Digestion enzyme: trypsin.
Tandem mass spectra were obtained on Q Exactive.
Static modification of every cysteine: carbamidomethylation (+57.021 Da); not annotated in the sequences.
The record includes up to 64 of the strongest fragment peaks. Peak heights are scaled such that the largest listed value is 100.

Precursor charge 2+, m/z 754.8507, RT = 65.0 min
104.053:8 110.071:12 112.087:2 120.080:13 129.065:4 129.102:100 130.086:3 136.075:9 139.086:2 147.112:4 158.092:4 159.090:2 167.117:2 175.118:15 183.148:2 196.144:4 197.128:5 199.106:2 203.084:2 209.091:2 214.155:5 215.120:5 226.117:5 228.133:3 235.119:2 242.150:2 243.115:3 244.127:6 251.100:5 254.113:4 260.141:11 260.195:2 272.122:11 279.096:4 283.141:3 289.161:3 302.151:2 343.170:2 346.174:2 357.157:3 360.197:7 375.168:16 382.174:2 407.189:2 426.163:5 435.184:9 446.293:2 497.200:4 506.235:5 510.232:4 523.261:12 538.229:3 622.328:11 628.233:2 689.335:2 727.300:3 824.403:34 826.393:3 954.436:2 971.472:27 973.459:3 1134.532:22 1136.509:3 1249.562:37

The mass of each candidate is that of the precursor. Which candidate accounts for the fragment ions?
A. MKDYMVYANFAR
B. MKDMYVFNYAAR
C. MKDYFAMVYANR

Option C: MKDYFAMVYANR. Matched ions (b and y): 8 for A, 6 for B and 13 for C.

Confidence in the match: confident
Peak annotations:
y1: 175.118
y2: 289.161
y3: 360.197
y4: 523.261
y5: 622.328
y7: 824.403
y8: 971.472
y9: 1134.532
y10: 1249.562
y11^2: 689.335
b2: 260.141
b3: 375.168
b4: 538.229
y1-NH3: 158.092
y3-NH3: 343.170
y4-NH3: 506.235
y8-NH3: 954.436
b2-NH3: 243.115
b3-H2O: 357.157
b7-H2O^2: 435.184
a4: 510.232
int(AM): 203.084
int(KD): 244.127
int(DY-CO): 251.100
int(DY): 279.096
int(AMV): 302.151
int(YFA): 382.174
int(KDY): 407.189
int(DYF): 426.163
int(DYFA): 497.200
immonium M: 104.053
immonium R-NH3: 112.087
immonium F: 120.080
immonium Y: 136.075